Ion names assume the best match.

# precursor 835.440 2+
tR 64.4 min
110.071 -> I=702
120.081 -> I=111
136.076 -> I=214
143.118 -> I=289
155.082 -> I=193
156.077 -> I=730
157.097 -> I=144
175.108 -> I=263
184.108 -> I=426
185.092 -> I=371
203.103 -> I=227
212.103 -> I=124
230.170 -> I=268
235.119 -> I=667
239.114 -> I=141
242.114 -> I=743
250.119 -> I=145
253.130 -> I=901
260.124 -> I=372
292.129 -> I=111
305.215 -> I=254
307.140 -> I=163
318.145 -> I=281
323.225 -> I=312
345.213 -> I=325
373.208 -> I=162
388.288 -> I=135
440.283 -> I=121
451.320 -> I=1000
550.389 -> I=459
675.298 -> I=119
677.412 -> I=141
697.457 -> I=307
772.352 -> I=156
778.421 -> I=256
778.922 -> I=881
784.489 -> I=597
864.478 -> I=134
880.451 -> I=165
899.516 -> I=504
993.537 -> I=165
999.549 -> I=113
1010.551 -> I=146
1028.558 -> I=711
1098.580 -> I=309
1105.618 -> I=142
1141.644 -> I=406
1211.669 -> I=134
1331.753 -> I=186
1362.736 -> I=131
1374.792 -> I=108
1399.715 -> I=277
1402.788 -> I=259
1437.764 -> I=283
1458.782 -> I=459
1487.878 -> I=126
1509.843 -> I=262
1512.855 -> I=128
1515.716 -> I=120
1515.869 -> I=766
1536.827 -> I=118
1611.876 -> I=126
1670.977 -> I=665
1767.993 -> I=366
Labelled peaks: 451.320 [y1 +K[TMTpro]], 550.389 [y2 +V], 697.457 [y3 +F], 784.489 [y4 +S], 899.516 [y5 +D], 1028.558 [y6 +E], 1141.644 [y7 +L], 1458.782 [y10 +PGY], 778.421 [y11^2 +P], 212.103 [b2 +NP], 1010.551 [y6-H2O], 292.129 [b3-NH3], 184.108 [a2], 318.145 [int. PGY], 675.298 [int. PGYLED], 120.081 [immonium F], 136.076 [immonium Y], 305.215 [cleaved tag]
Proposed peptide: NPPGYLEDSFVK[TMTpro] 0.99
Modifications: a TMTpro tag on K12 | Calculated mass: 1668.8684 Da | Bond coverage: 9 of 11 | Protein match: Nuclear factor 1 (Nfib, A0ABK0M4W7) | Taxon: Rattus norvegicus | Measured neutral mass: 1668.865 Da | Order taken from the database: P3-Y5

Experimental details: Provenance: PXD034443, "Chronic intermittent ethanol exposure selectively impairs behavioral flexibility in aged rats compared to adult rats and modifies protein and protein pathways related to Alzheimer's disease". The biological material was derived from Rattus norvegicus. The sample: material: hippocampus; time: young adult (8 weeks old at start); tmt mix: ethanol gavage and water gavage rats; fraction: 15. Proteins were cut into peptides with trypsin. Acquisition was done on Q Exactive HF.